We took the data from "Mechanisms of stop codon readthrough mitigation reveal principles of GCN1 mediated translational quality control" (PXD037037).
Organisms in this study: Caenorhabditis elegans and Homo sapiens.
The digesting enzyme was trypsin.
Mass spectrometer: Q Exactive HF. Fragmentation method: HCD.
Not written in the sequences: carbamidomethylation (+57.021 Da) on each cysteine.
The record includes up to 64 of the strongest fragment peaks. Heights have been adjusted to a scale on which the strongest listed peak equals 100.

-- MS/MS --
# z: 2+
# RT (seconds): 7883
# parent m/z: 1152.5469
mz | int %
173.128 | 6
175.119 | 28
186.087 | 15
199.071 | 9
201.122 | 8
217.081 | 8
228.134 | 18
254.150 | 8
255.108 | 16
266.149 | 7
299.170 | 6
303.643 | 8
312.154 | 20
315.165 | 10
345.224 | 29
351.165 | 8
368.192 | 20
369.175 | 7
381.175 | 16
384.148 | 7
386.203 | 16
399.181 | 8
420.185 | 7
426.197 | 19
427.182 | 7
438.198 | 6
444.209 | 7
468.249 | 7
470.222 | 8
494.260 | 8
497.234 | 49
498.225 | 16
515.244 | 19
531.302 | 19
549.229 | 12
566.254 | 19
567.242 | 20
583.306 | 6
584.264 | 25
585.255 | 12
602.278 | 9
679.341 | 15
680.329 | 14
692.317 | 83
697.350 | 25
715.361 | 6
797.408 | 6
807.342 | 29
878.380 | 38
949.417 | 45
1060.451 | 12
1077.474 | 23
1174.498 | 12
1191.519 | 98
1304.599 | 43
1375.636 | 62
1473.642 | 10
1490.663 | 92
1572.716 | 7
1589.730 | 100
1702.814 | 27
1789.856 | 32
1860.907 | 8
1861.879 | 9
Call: unidentified
Observed mass: 2303.079 Da